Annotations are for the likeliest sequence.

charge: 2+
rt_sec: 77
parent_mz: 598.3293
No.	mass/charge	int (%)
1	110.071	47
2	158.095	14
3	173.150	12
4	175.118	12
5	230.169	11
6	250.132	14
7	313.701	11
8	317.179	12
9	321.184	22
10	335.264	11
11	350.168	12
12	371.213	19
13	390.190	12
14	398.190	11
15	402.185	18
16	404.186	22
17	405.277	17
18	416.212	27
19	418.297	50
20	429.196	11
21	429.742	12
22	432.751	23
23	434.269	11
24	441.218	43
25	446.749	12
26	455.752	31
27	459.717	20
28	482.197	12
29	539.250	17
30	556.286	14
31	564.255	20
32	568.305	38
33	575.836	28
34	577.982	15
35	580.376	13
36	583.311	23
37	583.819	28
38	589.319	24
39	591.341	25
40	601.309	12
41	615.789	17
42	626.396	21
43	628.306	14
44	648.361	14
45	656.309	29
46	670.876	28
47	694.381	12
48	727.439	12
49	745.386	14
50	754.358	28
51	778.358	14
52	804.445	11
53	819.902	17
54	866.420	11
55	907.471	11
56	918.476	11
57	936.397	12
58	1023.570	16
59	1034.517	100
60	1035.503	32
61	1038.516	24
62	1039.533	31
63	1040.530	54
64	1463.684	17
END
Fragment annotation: 175.12 [y1 +R] | 441.22 [y3 +HE] | 778.36 [y6 +HAE] | 418.30 [b1 +[+304.2071]-L] | 626.40 [b3 +HA] | 446.75 [b5^2+ +EH] | 158.10 [y1-NH3] | 589.32 [p-H2O^2+] | 110.07 [immonium H]
Proposed peptides: {"[+304.2071]-LHAEHER": "strong"}
PTMs: a TMTpro tag on the N-terminus
Chemical formula: C45[13C]7H83N15[15N]2O15
Monoisotopic mass: 1194.6430 Da
Error: +0.9 ppm
Share of listed intensity explained: 18%
Protein match: ELKS/Rab6-interacting/CAST family member 1 (ERC1, Q8IUD2)
Location: 270-276
Measured neutral mass: 1194.644 Da

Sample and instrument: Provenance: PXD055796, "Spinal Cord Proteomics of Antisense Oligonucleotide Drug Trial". Source species: Homo sapiens. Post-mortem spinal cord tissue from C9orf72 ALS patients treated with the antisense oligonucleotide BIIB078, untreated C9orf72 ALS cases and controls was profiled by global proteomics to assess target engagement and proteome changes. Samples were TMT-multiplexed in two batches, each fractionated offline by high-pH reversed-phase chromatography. Protease used: trypsin. The spectra come from Orbitrap Astral, and fragmentation was by HCD.